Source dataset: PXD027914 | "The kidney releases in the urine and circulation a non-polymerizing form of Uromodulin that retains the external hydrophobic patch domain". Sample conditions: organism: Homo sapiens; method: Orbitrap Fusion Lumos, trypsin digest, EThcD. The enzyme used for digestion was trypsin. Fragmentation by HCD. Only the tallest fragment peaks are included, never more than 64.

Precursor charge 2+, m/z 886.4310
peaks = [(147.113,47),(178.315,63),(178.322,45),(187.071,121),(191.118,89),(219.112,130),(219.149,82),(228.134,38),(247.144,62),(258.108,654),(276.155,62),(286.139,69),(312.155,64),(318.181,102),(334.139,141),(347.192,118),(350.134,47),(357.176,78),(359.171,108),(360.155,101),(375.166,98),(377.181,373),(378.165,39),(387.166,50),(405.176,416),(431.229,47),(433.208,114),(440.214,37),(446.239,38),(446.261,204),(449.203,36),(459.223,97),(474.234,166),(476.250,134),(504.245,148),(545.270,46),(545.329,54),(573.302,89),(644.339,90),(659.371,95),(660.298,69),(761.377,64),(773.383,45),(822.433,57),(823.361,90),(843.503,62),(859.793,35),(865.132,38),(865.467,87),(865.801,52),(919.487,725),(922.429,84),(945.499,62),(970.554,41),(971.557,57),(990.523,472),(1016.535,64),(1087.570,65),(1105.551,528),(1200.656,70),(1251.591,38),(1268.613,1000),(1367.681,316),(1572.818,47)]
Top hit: ADAFVYDAPYNVVAEK
P(correct): 99%
Elemental formula: C82H118N18O26 | Calculated monoisotopic mass: 1770.8465 Da | Mass error: +0.6 ppm | Intensity explained: 79% | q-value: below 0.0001 | Observed mass: 1770.847 Da
Ions assigned: 147.113 y1+, 276.155 y2+, 347.192 y3+, 446.261 y4+, 545.329 y5+, 659.371 y6+, 822.433 y7+, 919.487 y8+, 990.523 y9+, 1105.551 y10+, 1268.613 y11+, 1367.681 y12+, 187.071 b2+, 258.108 b3+, 405.176 b4+, 504.245 b5+, 1251.591 y11-NH3+, 387.166 b4-H2O+, 377.181 a4+, 476.250 a5+, 191.118 int. AF-CO, 219.112 int. AF, 219.149 int. FV-CO, 247.144 int. FV, 318.181 int. AFV, 334.139 int. DAF, 350.134 int. YDA, 375.166 int. PYN, 378.165 int. VYD, 433.208 int. DAFV, 449.203 int. VYDA, 474.234 int. PYNV, 573.302 int. PYNVV, 644.339 int. PYNVVA